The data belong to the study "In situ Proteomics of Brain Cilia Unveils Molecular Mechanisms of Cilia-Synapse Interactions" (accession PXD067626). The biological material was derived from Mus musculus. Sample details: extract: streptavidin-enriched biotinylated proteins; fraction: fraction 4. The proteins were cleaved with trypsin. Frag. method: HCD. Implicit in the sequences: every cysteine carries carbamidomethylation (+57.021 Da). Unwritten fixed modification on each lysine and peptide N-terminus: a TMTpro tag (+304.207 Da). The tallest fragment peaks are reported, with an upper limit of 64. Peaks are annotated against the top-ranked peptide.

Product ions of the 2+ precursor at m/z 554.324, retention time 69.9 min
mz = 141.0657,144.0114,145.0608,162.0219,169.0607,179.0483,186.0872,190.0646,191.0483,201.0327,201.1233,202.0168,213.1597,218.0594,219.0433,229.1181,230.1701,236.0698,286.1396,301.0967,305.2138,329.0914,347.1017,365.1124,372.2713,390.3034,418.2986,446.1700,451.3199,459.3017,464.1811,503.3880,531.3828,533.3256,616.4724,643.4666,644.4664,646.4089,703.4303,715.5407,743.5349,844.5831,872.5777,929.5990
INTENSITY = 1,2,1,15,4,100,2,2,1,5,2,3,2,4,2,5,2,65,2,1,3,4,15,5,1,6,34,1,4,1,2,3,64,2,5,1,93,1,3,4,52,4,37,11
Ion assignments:
- 179.0483: y1
- 644.4664: b3
- 236.0698: y2
- 531.3828: b2
- 743.5349: b4
- 872.5777: b5
- 418.2986: b1
- 347.1017: y3-18
- 929.5990: b6
- 390.3034: a1
- 229.1181: int(VE)
- 365.1124: y3
- 616.4724: a3
- 715.5407: a4
- 844.5831: a5
- 218.0594: y2-18
- 503.3880: a2
- 305.2138: intact tag
- 464.1811: y4
- 201.1233: int(VE-28)
- 286.1396: int(VEG)
- 213.1597: int(IV)
- 446.1700: y4-18
Rank 1: LIIVEGC
Conf.: 99%
Mods: only the fixed ones
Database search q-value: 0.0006
Observed mass: 1106.633 Da
Specificity: one end was not made by the enzyme
Stretches of unproven order: none